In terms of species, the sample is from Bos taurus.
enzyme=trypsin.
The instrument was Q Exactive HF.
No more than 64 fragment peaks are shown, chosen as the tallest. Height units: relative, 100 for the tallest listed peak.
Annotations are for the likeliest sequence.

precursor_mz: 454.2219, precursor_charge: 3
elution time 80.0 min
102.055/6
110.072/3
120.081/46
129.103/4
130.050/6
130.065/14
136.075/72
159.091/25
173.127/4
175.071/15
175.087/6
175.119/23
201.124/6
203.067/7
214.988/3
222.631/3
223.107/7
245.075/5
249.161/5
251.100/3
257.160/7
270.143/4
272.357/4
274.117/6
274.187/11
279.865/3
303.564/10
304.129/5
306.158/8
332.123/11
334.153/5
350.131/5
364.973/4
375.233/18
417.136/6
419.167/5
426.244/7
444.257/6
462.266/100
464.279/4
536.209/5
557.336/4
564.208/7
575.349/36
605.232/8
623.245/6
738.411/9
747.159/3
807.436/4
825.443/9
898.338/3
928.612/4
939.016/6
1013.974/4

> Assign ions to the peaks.
y4: 462.27
imm Y: 136.08
imm F: 120.08
y5: 575.35
imm W: 159.09
y1: 175.12
y3: 375.23
a2: 175.07
b3-H2O: 332.12
y2: 274.19
y6: 738.41
y7: 825.44
internal-FW-CO: 306.16
b5-H2O: 605.23
b2: 203.07
y2-NH3: 257.16
internal-SY-CO: 223.11
b5: 623.25
internal-WS: 274.12
internal-LS: 201.12
y4-H2O: 444.26
b3: 350.13
internal-FW: 334.15
b4: 536.21
y5-H2O: 557.34
y7-H2O: 807.44
internal-LS-CO: 173.13
y4-H2O++: 222.63
internal-SY: 251.10

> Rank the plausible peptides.
#1 DSFWSYLSTVR - 99%

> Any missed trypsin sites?
Zero missed sites.